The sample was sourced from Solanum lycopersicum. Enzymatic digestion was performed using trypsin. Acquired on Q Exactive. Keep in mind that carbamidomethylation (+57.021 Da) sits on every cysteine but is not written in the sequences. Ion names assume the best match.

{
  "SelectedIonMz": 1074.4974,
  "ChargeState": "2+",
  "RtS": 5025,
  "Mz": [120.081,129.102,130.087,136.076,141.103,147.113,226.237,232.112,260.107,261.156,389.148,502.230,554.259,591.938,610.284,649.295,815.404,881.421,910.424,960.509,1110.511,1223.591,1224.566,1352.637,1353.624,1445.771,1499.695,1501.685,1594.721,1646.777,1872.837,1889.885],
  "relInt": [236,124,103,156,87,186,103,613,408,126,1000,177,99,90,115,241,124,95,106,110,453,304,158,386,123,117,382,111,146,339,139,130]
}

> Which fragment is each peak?
y1 +K 147.113, y2 +N 261.156, y7 910.424, y9 +AE 1110.511, y10 +I 1223.591, y12 +FE 1499.695, y13 +F 1646.777, b2 +CV 260.107, b3 +E 389.148, b4 +L 502.230, b5 +F 649.295, b11 1352.637, y1-H2O 129.102, y1-NH3 130.087, a2 232.112, imm(F) 120.081, imm(Y) 136.076

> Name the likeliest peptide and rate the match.
CVELFFEIAENKEDYNK
Estimated confidence: high